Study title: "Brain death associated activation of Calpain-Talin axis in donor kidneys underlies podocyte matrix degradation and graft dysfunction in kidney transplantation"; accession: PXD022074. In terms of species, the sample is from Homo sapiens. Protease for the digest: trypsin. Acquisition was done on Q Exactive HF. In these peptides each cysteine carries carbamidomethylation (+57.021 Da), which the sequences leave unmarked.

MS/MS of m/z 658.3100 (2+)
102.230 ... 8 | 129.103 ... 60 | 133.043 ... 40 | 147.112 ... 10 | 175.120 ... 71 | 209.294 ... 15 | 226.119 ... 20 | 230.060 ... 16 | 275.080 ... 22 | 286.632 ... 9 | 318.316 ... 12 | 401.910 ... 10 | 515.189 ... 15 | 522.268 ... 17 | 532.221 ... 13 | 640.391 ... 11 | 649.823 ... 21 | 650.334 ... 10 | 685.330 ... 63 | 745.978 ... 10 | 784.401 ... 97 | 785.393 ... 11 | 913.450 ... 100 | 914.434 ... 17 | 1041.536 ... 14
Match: CNKEVYFAER
Confidence in the match: confident, 99%
Chemical formula: C57H86N16O18S
Theoretical neutral mass: 1314.6027 Da
Precursor error: +2.1 ppm
Explained intensity: 65%
Backbone bonds with an ion: 6 of 9
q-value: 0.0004
Observed mass: 1314.605 Da
Order taken from the database: C1-N2, F7-E9
Annotated peaks: 175.120 y(1) +R; 522.268 y(4) +FAE; 685.330 y(5) +Y; 784.401 y(6) +V; 913.450 y(7) +E; 1041.536 y(8) +K; 275.080 b(2) +CN; 532.221 b(4) +KE; 515.189 b(4)-NH3; 133.043 a(1)